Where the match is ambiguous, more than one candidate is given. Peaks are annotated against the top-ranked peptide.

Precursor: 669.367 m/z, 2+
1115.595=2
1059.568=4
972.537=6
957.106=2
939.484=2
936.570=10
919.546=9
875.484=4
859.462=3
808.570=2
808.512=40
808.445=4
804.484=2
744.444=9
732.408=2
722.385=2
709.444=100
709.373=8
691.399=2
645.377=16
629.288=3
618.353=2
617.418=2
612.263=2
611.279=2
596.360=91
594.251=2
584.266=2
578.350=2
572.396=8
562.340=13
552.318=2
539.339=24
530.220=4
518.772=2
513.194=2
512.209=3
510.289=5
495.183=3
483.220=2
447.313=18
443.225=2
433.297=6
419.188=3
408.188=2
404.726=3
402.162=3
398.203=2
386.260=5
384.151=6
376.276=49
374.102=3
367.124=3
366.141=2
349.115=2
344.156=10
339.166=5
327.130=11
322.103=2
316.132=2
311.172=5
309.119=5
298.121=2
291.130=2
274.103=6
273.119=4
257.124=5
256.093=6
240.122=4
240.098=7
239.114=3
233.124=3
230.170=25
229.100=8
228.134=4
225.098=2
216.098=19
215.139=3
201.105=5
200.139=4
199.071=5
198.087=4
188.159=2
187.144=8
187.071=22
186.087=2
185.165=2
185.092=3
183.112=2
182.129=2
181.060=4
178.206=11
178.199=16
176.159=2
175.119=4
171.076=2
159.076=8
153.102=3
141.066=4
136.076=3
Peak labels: imm. Y = 136.076, a2 = 159.076, b2 = 187.071, int SQ-H2O = 198.087, int QV-CO = 200.139, int SQ = 216.098, int QV = 228.134, cleaved tag = 230.170, b3-H2O = 256.093, int QQ = 257.124, b3 = 274.103, int SQQ = 344.156, y1 = 376.276, b4-H2O = 384.151, b4 = 402.162, int SQQV = 443.225, b5-H2O = 512.209, b5-NH3 = 513.194, b5 = 530.220, y2 = 539.339, y3-H2O = 578.350, y3 = 596.360, b6-H2O = 611.279, b6-NH3 = 612.263, b6 = 629.288, y4 = 709.444, y5 = 808.512, y6-NH3 = 919.546, y6 = 936.570
Call: GESQQVLGYK[TMT6plex], 99%
Modifications: a TMT 6/10/11-plex tag on K10
Monoisotopic mass: 1336.7190 Da
Backbone bonds with an ion: 8 of 9
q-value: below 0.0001
Source protein: Utrophin (Utrn, E9Q6R7)
Protein positions: 2081-2090
Protein's organism: Mus musculus
Observed mass: 1336.719 Da

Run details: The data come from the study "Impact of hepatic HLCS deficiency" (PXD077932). The sample was taken from Mus musculus. The sample: run type: fraction series; material: liver; genotype: Hlcs floxed; time: 24 h fasted; tmt mix: eGFP-injected control and iCre-injected Hlcs liver knockout; fraction: 22. Digestion enzyme: trypsin. The instrument in this experiment was Orbitrap Fusion Lumos; ions were fragmented by HCD.